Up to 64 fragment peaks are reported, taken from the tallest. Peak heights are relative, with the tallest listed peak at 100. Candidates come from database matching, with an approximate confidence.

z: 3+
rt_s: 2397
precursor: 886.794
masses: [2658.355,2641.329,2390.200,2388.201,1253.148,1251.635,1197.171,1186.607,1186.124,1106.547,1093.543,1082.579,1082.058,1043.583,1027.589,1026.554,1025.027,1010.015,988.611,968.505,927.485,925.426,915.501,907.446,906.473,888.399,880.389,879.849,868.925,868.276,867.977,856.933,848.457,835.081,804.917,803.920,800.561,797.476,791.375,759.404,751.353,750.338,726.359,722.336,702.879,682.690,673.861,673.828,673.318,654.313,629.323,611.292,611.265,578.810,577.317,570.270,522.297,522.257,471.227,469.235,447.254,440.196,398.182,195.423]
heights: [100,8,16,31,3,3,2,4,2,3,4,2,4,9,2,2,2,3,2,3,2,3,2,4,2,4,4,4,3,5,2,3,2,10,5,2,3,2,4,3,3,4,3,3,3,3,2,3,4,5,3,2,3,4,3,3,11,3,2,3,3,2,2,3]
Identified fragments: y5 447.254; y11 1043.583; y11++ 522.297; y17++ 803.920; y18++ +K 867.977; y24 2388.201; y25++ +N 1251.635; b22++ 1106.547; y8-NH3 759.404; y11-NH3 1026.554; y12-H2O++ 577.317; parent 2658.355; PENLEA internal 654.313
Proposed sequence: GVNPENLEAKGFGSSQPVASNKTAAGK
Reliability: toss-up
Other contenders: none found
Measured neutral mass: 2657.360 Da

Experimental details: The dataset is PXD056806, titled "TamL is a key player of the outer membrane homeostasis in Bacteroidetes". Source species: Flavobacterium johnsoniae. Recorded for this sample: medium: CYE medium. The proteins underwent trypsin digestion. The data come from timsTOF Pro.